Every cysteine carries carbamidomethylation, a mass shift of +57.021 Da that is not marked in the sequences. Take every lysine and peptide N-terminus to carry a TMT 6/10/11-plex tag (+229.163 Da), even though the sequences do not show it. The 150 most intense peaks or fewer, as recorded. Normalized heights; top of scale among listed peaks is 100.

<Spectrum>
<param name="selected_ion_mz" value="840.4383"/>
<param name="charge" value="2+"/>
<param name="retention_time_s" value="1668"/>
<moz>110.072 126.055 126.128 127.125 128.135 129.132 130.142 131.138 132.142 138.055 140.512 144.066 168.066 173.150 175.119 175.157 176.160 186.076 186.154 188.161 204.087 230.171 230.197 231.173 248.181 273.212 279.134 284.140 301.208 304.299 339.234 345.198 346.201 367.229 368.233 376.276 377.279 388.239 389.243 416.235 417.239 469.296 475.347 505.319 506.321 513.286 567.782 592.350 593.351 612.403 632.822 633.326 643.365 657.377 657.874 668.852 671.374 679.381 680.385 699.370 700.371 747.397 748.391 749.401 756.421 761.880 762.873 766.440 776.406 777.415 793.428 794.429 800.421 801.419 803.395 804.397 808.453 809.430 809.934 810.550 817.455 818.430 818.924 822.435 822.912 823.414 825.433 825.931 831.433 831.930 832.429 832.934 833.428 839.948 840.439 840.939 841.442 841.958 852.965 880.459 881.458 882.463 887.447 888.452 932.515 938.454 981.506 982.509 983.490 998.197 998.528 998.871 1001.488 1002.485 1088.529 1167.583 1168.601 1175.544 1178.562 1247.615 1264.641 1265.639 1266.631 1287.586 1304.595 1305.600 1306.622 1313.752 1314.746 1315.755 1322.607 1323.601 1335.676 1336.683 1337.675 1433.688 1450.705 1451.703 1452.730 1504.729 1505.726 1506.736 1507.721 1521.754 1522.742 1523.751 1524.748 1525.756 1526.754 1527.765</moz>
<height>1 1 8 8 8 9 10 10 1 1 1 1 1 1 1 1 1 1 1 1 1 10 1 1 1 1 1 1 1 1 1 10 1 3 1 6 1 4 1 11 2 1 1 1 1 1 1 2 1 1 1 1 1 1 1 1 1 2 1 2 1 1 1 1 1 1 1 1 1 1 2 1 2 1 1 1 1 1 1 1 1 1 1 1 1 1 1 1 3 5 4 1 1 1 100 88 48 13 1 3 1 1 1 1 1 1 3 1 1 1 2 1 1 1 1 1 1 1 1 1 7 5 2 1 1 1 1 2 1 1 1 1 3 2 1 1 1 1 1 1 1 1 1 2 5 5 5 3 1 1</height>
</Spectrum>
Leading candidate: DAPWTSNSSEK
Est. probability: 99%
PTMs: only the fixed ones; Chemical formula: C67[13C]8H116N16[15N]2O25; Monoisotopic mass: 1678.8568 Da; Backbone bonds with an ion: 10 of 10; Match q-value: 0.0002; Neutral mass: 1678.862 Da
Peak assignments: tag reporter at 126.128, tag reporter at 127.125, tag reporter at 128.135, tag reporter at 129.132, tag reporter at 130.142, tag reporter at 131.138, tag reporter M+1 at 132.142, tag ion at 230.171, tag ion M+1 at 231.173, int. PW at 284.140, b1 at 345.198, b1 M+1 at 346.201, y1 at 376.276, y1 M+1 at 377.279, a2 at 388.239, a2 M+1 at 389.243, b2 at 416.235, b2 M+1 at 417.239, y2 at 505.319, y2 M+1 at 506.321, b3 at 513.286, y3 at 592.350, y3 M+1 at 593.351, y9++ at 632.822, y9++ M+1 at 633.326, a4 at 671.374, y4 at 679.381, y4 M+1 at 680.385, b4 at 699.370, b4 M+1 at 700.371, y5-NH3 at 776.406, y5 at 793.428, y5 M+1 at 794.429, b5 at 800.421, b5 M+1 at 801.419, precursor-H2O++ at 831.433, precursor-NH3++ at 831.930, precursor-NH3++ M+1 at 832.429, precursor-NH3++ M+2 at 832.934, precursor++ at 840.439, precursor++ M+1 at 840.939, precursor++ M+2 at 841.442, y6 at 880.459, y6 M+1 at 881.458, y6 M+2 at 882.463, b6 at 887.447, b6 M+1 at 888.452, y7 at 981.506, y7 M+1 at 982.509, b7-H2O at 983.490, b7 at 1001.488, b7 M+1 at 1002.485, b8 at 1088.529, y8 at 1167.583, b9 at 1175.544, y9-NH3 at 1247.615, y9 at 1264.641, y9 M+1 at 1265.639, y9 M+2 at 1266.631, b10-NH3 at 1287.586, b10 at 1304.595, b10 M+1 at 1305.600, y10 at 1335.676, y10 M+1 at 1336.683, y10 M+2 at 1337.675

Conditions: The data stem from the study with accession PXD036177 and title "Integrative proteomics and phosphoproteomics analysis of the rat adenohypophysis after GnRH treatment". Organism of origin: Rattus norvegicus. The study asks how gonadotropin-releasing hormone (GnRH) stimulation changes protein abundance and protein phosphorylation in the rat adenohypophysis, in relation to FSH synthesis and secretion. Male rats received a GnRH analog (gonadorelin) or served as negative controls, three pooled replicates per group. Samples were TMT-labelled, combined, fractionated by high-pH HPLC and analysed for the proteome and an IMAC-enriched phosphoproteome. Sample conditions: material: adenohypophysis; multiplexed conditions: negative control and GnRH (gonadorelin) treated. Proteins were proteolysed with trypsin. Note that the data were acquired on Q Exactive HF with HCD fragmentation.